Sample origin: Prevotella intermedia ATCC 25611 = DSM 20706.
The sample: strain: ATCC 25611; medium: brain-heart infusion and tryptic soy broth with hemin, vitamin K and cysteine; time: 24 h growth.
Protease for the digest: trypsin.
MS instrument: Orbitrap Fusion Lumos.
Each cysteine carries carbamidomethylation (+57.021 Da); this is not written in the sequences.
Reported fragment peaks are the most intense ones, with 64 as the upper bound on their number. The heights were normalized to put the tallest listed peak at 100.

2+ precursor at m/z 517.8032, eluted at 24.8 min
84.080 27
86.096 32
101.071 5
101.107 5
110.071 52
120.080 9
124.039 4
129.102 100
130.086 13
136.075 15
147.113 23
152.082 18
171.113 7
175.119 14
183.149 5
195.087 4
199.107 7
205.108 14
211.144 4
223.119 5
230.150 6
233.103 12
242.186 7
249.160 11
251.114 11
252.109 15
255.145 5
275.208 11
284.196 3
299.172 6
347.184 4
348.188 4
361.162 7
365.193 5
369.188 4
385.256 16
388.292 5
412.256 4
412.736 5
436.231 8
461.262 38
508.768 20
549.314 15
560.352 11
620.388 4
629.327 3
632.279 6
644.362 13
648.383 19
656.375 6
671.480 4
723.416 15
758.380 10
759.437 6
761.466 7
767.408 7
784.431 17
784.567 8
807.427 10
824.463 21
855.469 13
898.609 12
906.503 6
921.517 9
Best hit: KFLQGINSK
Match confidence: 99%
Calculated monoisotopic mass: 1033.5920 Da | Precursor error: -0.2 ppm | Bond coverage: 4 of 8 | Neutral mass: 1033.592 Da
Explained peaks: 84.080 imm. K-NH3, 86.096 imm. L/I, 101.071 imm. Q, 101.107 a1, 120.080 imm. F, 129.102 y1-H2O, 130.086 y1-NH3, 147.113 y1, 348.188 y3, 436.231 b8-NH3++, 629.327 y6-NH3, 759.437 y7, 784.431 b7-NH3, 906.503 y8
Apparently also in the isolation window: HNLALVLKK, charge 2, m/z 518.34; its peaks: 252.109 b2, 275.208 y2, 365.193 b3, 388.292 y3, 549.314 b5, 648.383 b6, 671.480 y6, 761.466 b7, 784.567 y7, 898.609 y8